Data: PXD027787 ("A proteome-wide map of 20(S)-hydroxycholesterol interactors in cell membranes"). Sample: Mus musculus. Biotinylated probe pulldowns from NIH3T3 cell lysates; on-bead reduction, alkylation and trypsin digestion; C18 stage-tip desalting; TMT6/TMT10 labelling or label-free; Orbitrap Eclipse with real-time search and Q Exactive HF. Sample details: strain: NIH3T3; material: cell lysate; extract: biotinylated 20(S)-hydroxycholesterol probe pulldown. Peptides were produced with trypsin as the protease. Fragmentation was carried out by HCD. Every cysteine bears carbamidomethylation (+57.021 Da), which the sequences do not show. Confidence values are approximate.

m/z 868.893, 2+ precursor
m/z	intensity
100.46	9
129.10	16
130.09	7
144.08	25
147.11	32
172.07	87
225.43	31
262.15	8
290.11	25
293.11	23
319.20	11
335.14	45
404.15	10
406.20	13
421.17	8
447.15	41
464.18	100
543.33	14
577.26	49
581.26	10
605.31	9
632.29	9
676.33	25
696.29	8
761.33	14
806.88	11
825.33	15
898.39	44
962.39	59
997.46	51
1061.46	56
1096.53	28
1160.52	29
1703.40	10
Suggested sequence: (carb)-QYELVVHEDM(ox)DTAK
Estimated confidence: 90%
Protein's organism: Mus musculus | Observed mass: 1735.771 Da | Residues the ladder does not order: M10-D11, T12-A13
Peaks accounted for: 129.10 [y1-H2O]; 130.09 [y1-NH3]; 144.08 [a1]; 147.11 [y1]; 172.07 [b1]; 293.11 [int YE]; 319.20 [y3]; 335.14 [b2]; 406.20 [int YEL]; 447.15 [b3-NH3]; 464.18 [b3]; 577.26 [b4]; 581.26 [y5]; 632.29 [y6-CH4SO]; 676.33 [b5]; 696.29 [y6]; 761.33 [y7-CH4SO]; 825.33 [y7]; 898.39 [y8-CH4SO]; 962.39 [y8]; 997.46 [y9-CH4SO]; 1061.46 [y9]; 1096.53 [y10-CH4SO]; 1160.52 [y10]